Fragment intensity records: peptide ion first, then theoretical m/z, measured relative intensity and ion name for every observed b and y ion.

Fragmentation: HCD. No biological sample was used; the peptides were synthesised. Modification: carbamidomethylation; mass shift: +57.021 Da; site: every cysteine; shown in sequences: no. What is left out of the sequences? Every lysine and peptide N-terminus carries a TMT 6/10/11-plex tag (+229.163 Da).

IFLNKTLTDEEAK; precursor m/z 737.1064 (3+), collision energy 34
343.254 <60> = b_1
376.276 <26> = y_1
447.313 <34> = y_2
490.323 <23> = b_2
537.857 <26> = b_5++
576.355 <19> = y_3
588.381 <45> = b_6++
603.407 <13> = b_3
644.923 <49> = b_7++
695.447 <24> = b_8++
705.398 <62> = y_4
717.450 <12> = b_4
746.935 <10> = y_9++
752.961 <100> = b_9++
803.956 <20> = y_10++
817.482 <17> = b_10++
820.425 <17> = y_5
860.498 <16> = y_11++
882.003 <19> = b_11++
917.522 <9> = b_12++
921.473 <25> = y_6
934.032 <47> = y_12++
1034.557 <8> = y_7

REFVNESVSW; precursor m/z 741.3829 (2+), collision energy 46
205.097 <100> = y_1
292.129 <41> = y_2
386.271 <37> = b_1
438.250 <68> = b_5++
502.772 <47> = b_6++
515.314 <23> = b_2
546.288 <13> = b_7++
662.382 <31> = b_3
761.451 <25> = b_4
875.494 <53> = b_5
1004.536 <31> = b_6
1091.568 <7> = b_7

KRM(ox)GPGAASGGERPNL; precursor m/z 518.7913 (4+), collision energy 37
132.102 <7> = y_1
248.515 <4> = b_2+++
316.534 <3> = b_4+++
343.198 <16> = y_3
367.892 <7> = b_6+++
371.696 <4> = y_7++
372.268 <3> = b_2++
391.571 <25> = b_7+++
415.250 <25> = b_8+++
444.260 <26> = b_9+++
463.268 <9> = b_10+++
482.275 <16> = b_11+++
499.299 <19> = y_4
525.289 <9> = b_12+++
551.334 <9> = b_6++
586.852 <38> = b_7++
622.371 <28> = b_8++
628.341 <20> = y_5
647.688 <12> = b_15+++
665.887 <7> = b_9++
685.363 <49> = y_6
694.398 <4> = b_10++
722.908 <6> = b_11++
742.384 <100> = y_7
829.416 <85> = y_8
900.453 <14> = y_9

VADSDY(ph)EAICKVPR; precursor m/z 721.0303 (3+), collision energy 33
175.119 <18> = y_1
272.172 <79> = y_2
329.239 <43> = b_1
364.753 <14> = y_4++
371.240 <14> = y_3
400.276 <18> = b_2
444.768 <42> = y_5++
501.310 <20> = y_6++
515.303 <85> = b_3
536.829 <61> = y_7++
601.350 <5> = y_8++
602.335 <6> = b_4
717.362 <68> = b_5
722.865 <100> = y_9++
728.498 <5> = y_4
780.378 <4> = y_10++
823.894 <86> = y_11++
881.408 <18> = y_12++
888.529 <12> = y_5
895.925 <25> = b_11++
916.926 <39> = y_13++
945.460 <44> = b_12++
960.391 <9> = b_6
993.986 <19> = b_13++
1089.434 <16> = b_7
1160.471 <15> = b_8
1273.555 <6> = b_9

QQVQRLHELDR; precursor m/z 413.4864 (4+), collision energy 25
175.119 <32> = y_1
202.119 <2> = y_3++
266.640 <2> = y_4++
290.146 <26> = y_2
335.169 <8> = y_5++
356.197 <3> = y_8+++
358.229 <21> = b_1
373.891 <27> = b_7+++
389.219 <7> = y_9+++
391.711 <3> = y_6++
403.230 <54> = y_3
416.905 <28> = b_8+++
435.261 <29> = b_5++
454.600 <3> = b_9+++
469.762 <13> = y_7++
486.287 <54> = b_2
491.803 <40> = b_6++
492.942 <10> = b_10+++
532.273 <56> = y_4
533.791 <100> = y_8++
560.333 <66> = b_7++
583.325 <37> = y_9++
585.356 <4> = b_3
624.854 <11> = b_8++
647.355 <6> = y_10++
669.331 <4> = y_5
713.414 <1> = b_4
782.416 <2> = y_6